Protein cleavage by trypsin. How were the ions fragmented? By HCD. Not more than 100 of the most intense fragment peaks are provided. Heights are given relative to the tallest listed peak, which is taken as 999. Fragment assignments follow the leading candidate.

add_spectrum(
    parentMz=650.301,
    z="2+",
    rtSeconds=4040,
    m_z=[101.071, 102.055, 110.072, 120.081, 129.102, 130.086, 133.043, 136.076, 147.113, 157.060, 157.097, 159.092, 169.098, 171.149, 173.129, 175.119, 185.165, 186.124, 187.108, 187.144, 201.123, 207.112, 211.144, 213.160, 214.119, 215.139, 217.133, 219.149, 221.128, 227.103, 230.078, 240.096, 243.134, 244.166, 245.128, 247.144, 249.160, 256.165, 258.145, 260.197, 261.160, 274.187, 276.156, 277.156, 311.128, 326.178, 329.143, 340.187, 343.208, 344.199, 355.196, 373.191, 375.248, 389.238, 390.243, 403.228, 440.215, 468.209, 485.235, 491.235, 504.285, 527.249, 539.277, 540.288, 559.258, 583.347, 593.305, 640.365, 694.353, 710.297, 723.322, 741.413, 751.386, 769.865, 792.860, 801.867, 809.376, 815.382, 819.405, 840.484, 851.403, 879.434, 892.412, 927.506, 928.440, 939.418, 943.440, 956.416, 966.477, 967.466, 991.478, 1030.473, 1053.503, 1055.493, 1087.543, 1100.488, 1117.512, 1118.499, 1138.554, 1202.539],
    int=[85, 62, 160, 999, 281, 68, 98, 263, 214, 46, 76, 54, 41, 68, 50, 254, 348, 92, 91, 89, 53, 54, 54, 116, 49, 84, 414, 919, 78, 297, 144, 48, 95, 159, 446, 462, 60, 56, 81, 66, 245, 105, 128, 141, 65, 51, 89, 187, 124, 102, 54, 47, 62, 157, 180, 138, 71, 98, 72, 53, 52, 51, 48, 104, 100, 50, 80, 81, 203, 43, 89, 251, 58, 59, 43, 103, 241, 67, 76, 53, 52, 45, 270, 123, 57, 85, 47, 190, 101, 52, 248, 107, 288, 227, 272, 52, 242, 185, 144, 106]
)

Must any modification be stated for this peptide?
Yes. To report: oxidation on M4.

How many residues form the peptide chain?
Residue count: 11.

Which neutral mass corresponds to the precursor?
The value is 1298.587 Da, the product of (m/z − 1.00728) and 2.

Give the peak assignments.
immonium F (120.081); b2 (245.128); a2 (217.133); y8-CH4SO (892.412); immonium Y (136.076); y1 (175.119); y7 (809.376); y9 (1055.493); y6 (694.353); y8 (956.416); y10-CH4SO (1138.554); y3 (343.208); y10 (1202.539); b3 (344.199); y5 (593.305); b4 (491.235); y3-NH3 (326.178)

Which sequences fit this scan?
1. PFVM[Oxidation]DTSYPAR	90%

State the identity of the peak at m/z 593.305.
The m/z 593.305 peak is y5, meaning the last 5 residues (SYPAR), charge 1+.

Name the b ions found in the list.
b2, b3 and b4.

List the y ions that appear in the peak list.
y1, y3, y5, y6, y7, y8, y9 and y10.